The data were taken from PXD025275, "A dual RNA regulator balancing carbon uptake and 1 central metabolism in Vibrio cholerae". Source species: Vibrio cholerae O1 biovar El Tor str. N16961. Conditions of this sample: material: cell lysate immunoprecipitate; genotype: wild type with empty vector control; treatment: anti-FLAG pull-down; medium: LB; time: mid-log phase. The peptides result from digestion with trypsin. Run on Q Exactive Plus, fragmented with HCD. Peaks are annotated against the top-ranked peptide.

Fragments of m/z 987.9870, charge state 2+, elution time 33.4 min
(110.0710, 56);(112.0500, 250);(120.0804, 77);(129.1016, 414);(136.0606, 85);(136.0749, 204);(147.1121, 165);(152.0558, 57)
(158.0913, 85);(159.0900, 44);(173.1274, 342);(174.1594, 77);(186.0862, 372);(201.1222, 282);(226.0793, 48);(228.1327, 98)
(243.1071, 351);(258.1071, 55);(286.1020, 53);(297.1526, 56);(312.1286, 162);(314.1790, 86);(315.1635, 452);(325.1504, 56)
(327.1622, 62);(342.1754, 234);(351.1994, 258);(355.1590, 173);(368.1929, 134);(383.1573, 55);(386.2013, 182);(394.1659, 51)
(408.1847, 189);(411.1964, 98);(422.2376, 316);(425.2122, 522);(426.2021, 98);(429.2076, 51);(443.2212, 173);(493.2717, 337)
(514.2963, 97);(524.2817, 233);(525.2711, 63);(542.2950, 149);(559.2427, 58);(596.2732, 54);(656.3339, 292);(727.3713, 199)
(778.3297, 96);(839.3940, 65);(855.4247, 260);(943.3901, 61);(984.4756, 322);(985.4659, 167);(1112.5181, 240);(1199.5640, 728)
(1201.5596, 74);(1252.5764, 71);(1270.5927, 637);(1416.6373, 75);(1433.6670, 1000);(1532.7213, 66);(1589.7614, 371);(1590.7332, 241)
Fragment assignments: y13 = 1433.6670, y11 = 1199.5640, y12 = 1270.5927, b5-H2O = 425.2122, b3 = 315.1635, y1-H2O = 129.1016, internal NA = 186.0862, y15 = 1589.7614, internal NAG = 243.1071, a2 = 173.1274, y5 = 493.2717, y9 = 984.4756, y4 = 422.2376, y6 = 656.3339, b2 = 201.1222, y8 = 855.4247, y3 = 351.1994, y10 = 1112.5181, internal NAGV = 342.1754, b6-H2O = 524.2817, Y immonium = 136.0749, y7 = 727.3713, b4 = 386.2013, b5 = 443.2212, y1 = 147.1121, b6 = 542.2950, b4-H2O = 368.1929, internal IN = 228.1327, b5-NH3 = 426.2021, a6 = 514.2963, internal NA-CO = 158.0913, F immonium = 120.0804, y13-NH3 = 1416.6373, y12-H2O = 1252.5764, y14 = 1532.7213, b6-NH3 = 525.2711, b3-H2O = 297.1526, internal QE = 258.1071
Putative IDs:
  SINAGVYASQEQAYAAGFK, very likely, 90%
PTMs: none | Theoretical neutral mass: 1973.9483 Da | Matched intensity: 80% | Backbone bonds with an ion: 16 of 18 | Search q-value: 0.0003 | From protein: Acyl-CoA synthetase (VC_A0139, Q9KN27) | Position in protein: 29-47 | Taxon: Vibrio cholerae